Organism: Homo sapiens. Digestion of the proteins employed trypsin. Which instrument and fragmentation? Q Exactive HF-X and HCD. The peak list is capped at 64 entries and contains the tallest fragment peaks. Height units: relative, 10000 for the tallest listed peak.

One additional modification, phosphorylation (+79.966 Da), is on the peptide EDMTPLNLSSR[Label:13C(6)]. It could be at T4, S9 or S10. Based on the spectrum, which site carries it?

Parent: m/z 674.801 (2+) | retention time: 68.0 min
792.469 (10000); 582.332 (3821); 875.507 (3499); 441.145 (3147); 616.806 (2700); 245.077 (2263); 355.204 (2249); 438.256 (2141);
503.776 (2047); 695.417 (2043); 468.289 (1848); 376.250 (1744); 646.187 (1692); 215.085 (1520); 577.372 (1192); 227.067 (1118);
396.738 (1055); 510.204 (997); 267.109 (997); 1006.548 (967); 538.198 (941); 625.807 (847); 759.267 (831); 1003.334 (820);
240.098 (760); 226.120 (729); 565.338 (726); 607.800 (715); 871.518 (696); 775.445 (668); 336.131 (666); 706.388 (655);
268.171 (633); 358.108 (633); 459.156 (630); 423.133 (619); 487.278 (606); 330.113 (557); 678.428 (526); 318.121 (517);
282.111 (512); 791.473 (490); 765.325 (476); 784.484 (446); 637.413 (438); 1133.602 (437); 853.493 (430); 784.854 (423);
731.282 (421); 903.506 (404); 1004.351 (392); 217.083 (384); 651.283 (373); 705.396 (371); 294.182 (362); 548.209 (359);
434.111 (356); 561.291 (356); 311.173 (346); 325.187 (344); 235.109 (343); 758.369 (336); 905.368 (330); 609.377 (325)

The modification resides on T4; written in full, EDMT[Phospho]PLNLSSR[Label:13C(6)]. A modification at T4 accounts for y3 at 355.204, y5 at 582.332 and y7 at 792.469, whereas one at S9 does not. It is T4, and not S10, that fits y3 at 355.204, y5 at 582.332 and y7 at 792.469.

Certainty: 99%
Fragment matches:
a2	217.083
b2-H2O	227.067
b2	245.077
y2	268.171
int(PLN)	325.187
y3	355.204
b3-H2O	358.108
y7 2+	396.738
y8-H3PO4 2+	438.256
b4-H3PO4	459.156
y4	468.289
y9-H3PO4 2+	503.776
y10-H3PO4 2+	561.291
y5	582.332
precursor-H3PO4 2+	625.807
y6	695.417
y7-NH3	775.445
y7	792.469
y8-H3PO4	875.507
y9-H3PO4	1006.548